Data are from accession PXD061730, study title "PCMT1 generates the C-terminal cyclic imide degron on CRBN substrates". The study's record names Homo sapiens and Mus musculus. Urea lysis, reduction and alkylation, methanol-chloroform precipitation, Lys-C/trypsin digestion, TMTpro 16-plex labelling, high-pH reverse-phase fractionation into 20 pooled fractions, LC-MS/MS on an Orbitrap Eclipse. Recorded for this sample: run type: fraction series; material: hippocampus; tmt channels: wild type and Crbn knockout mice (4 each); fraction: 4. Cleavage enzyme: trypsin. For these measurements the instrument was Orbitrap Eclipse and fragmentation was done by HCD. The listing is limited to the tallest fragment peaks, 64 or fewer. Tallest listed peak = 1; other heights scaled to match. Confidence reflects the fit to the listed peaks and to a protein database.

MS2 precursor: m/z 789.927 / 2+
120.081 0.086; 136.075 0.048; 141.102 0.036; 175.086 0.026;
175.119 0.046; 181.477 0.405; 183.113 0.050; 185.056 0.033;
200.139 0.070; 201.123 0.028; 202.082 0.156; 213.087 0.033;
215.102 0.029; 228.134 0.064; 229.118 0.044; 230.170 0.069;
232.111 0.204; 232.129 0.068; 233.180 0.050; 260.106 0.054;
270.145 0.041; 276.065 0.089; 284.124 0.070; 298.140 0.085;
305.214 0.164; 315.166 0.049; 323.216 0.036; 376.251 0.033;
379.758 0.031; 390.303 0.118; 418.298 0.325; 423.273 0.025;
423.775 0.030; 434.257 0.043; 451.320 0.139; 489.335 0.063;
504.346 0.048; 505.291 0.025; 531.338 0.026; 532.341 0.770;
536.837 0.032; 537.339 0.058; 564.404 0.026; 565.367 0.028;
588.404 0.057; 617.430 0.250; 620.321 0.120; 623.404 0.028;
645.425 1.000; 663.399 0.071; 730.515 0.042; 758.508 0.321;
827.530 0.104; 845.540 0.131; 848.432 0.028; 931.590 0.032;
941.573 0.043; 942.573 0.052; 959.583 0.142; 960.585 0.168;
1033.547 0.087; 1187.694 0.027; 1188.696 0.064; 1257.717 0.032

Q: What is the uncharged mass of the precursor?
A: The calculation (m/z − 1.00728) × 2 returns 1577.839 Da.

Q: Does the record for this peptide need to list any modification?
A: Yes: a TMTpro tag on the N-terminus and carbamidomethylation on C9.

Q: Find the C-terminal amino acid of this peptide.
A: Asparagine [N].

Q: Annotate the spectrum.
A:
- 232.129: y2 +VN
- 418.298: b1 +[+304.2071]-L
- 532.341: b2 +N
- 645.425: b3 +I
- 758.508: b4 +I
- 845.540: b5 +S
- 959.583: b6 +N
- 1187.694: b8 +LD
- 215.102: y2-NH3
- 827.530: b5-H2O
- 941.573: b6-H2O
- 390.303: a1
- 504.346: a2
- 617.430: a3
- 730.515: a4
- 931.590: a6
- 183.113: int. IS-H2O
- 200.139: int. NI-CO
- 201.123: int. IS
- 202.082: int. SN
- 228.134: int. NI
- 229.118: int. LD
- 232.111: int. C[+57.0215]V-CO
- 260.106: int. C[+57.0215]V
- 276.065: int. DC[+57.0215]
- 315.166: int. ISN
- 305.214: tag ion
- 942.573: b6-H2O isotope
- 960.585: b6 isotope

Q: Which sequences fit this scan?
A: [+304.2071]-LNIISNLDC[+57.0215]VN (almost certain, 99%)